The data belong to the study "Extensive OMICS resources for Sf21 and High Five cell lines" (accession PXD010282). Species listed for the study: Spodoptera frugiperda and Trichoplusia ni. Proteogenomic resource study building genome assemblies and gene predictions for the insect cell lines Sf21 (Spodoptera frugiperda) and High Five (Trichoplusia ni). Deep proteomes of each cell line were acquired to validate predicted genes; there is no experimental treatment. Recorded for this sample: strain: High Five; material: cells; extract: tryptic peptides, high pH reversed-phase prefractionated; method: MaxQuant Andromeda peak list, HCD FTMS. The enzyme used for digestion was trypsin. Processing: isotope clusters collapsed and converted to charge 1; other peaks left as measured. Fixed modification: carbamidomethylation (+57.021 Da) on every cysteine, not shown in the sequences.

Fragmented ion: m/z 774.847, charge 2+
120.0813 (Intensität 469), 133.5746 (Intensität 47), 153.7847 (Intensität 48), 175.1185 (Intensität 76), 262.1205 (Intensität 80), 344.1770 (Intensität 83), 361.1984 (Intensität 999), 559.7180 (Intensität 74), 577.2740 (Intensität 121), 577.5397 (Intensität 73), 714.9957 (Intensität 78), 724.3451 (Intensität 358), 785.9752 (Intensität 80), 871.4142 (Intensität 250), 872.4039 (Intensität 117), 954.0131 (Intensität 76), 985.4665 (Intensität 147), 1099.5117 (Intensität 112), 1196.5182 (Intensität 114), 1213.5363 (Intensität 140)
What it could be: {"STFNNNFFTDWR": "99%"}
Mods: none; Calculated monoisotopic mass: 1547.6793 Da; Explained intensity: 83%; Bonds covered: 8 of 11; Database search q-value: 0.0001; Protein match: DNA topoisomerase I (LOC113493278, A0A7E5VFB6); Residues: 425-436; Protein's organism: Trichoplusia ni; Neutral mass: 1547.679 Da; Residues the ladder does not order: S1-F3, T9-D10
Ions assigned:
120.0813 imm F
175.1185 y1+
262.1205 int(FN)
344.1770 y2-NH3+
361.1984 y2+
577.2740 y4+
724.3451 y5+
871.4142 y6+
985.4665 y7+
1099.5117 y8+
1196.5182 y9-NH3+
1213.5363 y9+